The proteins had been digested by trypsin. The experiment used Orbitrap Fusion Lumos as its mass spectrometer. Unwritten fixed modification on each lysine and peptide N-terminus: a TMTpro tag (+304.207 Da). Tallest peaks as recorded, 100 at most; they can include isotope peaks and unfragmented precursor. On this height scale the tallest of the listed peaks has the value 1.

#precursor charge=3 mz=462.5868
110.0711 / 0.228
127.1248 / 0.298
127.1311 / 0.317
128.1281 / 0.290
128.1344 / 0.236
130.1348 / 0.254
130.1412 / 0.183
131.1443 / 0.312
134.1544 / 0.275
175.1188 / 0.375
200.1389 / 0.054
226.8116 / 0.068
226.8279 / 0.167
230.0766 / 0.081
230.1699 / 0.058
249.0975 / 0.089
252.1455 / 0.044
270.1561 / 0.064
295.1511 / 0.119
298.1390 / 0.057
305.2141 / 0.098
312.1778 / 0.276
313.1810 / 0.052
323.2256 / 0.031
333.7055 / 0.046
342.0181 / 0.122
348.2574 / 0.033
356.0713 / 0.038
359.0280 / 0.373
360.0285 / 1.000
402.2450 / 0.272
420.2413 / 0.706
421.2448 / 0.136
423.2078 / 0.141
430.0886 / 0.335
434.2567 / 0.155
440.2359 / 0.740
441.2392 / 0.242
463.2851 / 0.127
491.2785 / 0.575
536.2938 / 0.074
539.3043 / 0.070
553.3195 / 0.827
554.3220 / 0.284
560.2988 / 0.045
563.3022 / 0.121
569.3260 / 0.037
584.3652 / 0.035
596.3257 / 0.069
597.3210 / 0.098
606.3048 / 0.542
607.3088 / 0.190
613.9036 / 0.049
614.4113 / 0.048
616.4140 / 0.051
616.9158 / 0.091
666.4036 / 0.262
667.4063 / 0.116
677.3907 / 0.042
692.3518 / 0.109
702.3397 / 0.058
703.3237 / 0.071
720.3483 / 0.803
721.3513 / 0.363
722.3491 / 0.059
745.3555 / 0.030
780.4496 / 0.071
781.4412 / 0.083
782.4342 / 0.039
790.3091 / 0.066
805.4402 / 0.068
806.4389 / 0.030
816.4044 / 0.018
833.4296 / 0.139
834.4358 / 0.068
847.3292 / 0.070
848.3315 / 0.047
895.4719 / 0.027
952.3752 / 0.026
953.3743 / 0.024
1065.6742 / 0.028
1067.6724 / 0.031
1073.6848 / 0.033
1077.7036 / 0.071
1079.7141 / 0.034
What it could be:
1. DADNLLQHR (confidence 99%)
Elemental formula: C52[13C]7H97N17[15N]2O19
Precursor mass error: +0.1 ppm
Intensity explained: 70%
Stretches of unproven order: none
Peak annotations: 175.1188 [y(1) +R], 312.1778 [y(2) +H], 440.2359 [y(3) +Q], 553.3195 [y(4) +L], 666.4036 [y(5) +L], 333.7055 [y(5)^2], 780.4496 [y(6) +N], 895.4719 [y(7) +D], 420.2413 [b(1) +D], 491.2785 [b(2) +A], 606.3048 [b(3) +D], 720.3483 [b(4) +N], 833.4296 [b(5) +L], 295.1511 [y(2)-NH3], 423.2078 [y(3)-NH3], 536.2938 [y(4)-NH3], 702.3397 [b(4)-H2O], 703.3237 [b(4)-NH3], 816.4044 [b(5)-NH3], 692.3518 [a(4)], 805.4402 [a(5)], 230.0766 [internal DN], 110.0711 [Imm-H], 305.2141 [cleaved tag], 127.1248 [tag reporter], 127.1311 [tag reporter], 128.1281 [tag reporter], 128.1344 [tag reporter], 130.1348 [tag reporter], 130.1412 [tag reporter], 131.1443 [tag reporter], 134.1544 [tag reporter], 313.1810 [y(2) M+1], 421.2448 [b(1) M+1], 441.2392 [y(3) M+1], 554.3220 [y(4) M+1], 607.3088 [b(3) M+1], 667.4063 [y(5) M+1], 721.3513 [b(4) M+1], 722.3491 [b(4) M+2], 806.4389 [a(5) M+1], 834.4358 [b(5) M+1]